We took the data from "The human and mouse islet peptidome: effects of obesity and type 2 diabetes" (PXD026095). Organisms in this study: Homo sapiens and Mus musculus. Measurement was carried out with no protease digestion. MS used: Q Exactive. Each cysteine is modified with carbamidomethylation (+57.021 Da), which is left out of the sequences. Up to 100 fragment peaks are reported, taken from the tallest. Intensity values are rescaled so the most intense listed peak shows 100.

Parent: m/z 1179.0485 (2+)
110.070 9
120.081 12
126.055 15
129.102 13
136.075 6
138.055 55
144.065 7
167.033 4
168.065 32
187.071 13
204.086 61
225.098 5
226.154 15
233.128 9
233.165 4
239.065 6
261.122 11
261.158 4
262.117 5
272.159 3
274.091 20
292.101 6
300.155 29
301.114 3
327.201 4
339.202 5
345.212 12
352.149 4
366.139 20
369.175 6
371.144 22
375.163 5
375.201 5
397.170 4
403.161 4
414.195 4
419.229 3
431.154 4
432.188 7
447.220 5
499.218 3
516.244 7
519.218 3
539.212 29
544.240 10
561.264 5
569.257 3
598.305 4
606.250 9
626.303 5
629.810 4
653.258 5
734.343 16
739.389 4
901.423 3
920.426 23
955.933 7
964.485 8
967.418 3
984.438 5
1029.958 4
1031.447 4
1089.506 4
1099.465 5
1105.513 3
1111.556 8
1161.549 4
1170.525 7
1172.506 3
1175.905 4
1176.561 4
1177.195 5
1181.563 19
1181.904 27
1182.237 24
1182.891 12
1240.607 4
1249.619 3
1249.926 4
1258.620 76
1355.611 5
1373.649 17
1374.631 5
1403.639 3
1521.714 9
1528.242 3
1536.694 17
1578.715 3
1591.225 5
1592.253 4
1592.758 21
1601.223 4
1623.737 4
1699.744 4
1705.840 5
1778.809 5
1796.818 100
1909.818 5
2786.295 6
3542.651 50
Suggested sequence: GELFNPYYDPLQWKSSHFE
Reliability: 0.99
Calculated monoisotopic mass: 2356.0800 Da
Matched intensity: 42%
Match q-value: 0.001
Observed mass: 2356.082 Da
Identified fragments: 110.070 imm H, 120.081 imm F, 136.075 imm Y, 187.071 b2+, 272.159 a3+, 300.155 b3+, 339.202 PLQ internal, 375.163 NPY internal, 375.201 LFN internal, 419.229 a4+, 432.188 y3+, 447.220 b4+, 519.218 y4+, 539.212 PYYD internal, 544.240 b5-NH3+, 561.264 b5+, 606.250 y5+, 629.810 y10++, 734.343 y6+, 920.426 y7+, 955.933 y15++, 967.418 b8-NH3+, 984.438 b8+, 1031.447 y8-NH3+, 1099.465 b9+, 1105.513 b18++, 1161.549 y9+, 1170.525 prec-NH3++, 1240.607 y10-H2O+, 1258.620 y10+, 1355.611 y11-H2O+, 1373.649 y11+, 1536.694 y12+, 1623.737 b13+, 1699.744 y13+, 1778.809 y14-H2O+, 1796.818 y14+